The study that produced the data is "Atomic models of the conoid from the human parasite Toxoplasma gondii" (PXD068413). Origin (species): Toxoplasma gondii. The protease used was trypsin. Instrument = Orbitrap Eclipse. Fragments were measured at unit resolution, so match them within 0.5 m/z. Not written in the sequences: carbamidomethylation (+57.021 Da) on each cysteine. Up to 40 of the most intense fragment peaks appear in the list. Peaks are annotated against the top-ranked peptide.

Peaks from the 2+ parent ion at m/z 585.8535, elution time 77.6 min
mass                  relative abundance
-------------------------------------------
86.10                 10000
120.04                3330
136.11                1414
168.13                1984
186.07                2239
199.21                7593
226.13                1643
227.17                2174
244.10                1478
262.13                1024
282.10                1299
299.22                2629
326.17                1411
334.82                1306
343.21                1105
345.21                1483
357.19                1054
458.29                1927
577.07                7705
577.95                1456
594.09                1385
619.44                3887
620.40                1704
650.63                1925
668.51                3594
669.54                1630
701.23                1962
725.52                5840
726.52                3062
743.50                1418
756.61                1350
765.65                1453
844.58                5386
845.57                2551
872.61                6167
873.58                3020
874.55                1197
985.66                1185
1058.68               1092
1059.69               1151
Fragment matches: 345.21 (y3+) | 458.29 (y4+) | 668.51 (y6+) | 334.82 (y6++) | 725.52 (y7+) | 872.61 (y8+) | 985.66 (y9+) | 186.07 (b2+) | 299.22 (b3+) | 168.13 (b2-H2O+) | 282.10 (b3-NH3+) | 577.07 (precursor-H2O++) | 86.10 (immonium L/I) | 120.04 (immonium F) | 669.54 (y6+ isotope) | 726.52 (y7+ isotope) | 873.58 (y8+ isotope)
Best candidate: QGIFGPLIVAR, 99%
Mods: none; Monoisotopic mass: 1169.6921 Da; Intensity explained: 56%; Cleavages seen: 6 of 10; Protein match: Filamin/ABP280 repeat-containing protein (TGME49_271780, S8F1N8); Position in protein: 2235-2245; Protein's organism: Toxoplasma gondii; Neutral mass: 1169.692 Da; Stretches of unproven order: Q1-G2, P6-L7, V9-R11